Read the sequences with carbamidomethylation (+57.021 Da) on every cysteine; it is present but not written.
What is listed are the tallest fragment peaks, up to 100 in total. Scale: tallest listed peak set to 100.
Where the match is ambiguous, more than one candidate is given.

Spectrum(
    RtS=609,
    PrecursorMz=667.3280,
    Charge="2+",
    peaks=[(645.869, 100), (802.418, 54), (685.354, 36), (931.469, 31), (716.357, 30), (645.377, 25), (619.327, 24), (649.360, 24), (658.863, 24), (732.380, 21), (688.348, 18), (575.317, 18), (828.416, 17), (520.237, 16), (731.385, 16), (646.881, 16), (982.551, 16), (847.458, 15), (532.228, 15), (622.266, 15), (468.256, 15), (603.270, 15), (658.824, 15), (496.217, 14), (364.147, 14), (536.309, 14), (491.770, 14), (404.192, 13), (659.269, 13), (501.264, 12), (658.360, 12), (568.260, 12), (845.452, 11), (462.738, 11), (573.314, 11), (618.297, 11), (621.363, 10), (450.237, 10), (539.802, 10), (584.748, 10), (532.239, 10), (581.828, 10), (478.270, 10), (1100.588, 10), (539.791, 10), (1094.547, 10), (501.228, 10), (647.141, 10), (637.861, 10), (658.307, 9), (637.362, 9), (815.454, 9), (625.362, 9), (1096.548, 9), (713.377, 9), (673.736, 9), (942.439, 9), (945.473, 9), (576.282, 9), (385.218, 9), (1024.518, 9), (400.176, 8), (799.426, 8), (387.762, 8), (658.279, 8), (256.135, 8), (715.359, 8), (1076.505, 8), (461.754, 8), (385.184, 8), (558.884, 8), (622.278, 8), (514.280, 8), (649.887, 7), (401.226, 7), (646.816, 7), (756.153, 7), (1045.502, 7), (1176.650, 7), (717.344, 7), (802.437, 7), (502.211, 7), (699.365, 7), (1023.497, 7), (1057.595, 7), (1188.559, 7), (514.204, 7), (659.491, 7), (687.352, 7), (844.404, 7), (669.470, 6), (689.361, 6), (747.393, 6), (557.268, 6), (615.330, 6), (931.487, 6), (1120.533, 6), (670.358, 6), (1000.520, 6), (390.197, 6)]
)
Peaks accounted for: 931.469 is y8; 716.357 is b6; 731.385 is y6; 603.270 is b5; 658.824 is p-NH3 2+; 618.297 is y5; 532.239 is b4; 1094.547 is y9; 501.228 is y4-H2O; 713.377 is y6-H2O; 1076.505 is y9-H2O; 385.184 is b3-H2O; 802.437 is y7; 502.211 is y4-NH3; 390.197 is y3
Assignment: [-18.0106]-EKYEAIVEENK
Posterior probability: 0.65
Other candidates: nothing close
Measured neutral mass: 1332.641 Da

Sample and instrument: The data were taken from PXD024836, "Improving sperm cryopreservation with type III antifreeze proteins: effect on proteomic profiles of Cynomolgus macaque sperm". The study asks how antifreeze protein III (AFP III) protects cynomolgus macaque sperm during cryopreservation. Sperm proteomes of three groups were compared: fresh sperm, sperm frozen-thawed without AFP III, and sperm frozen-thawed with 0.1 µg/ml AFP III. Sample conditions: organism: Macaca fascicularis; material: sperm. Proteolysis was carried out with trypsin. The data come from timsTOF Pro.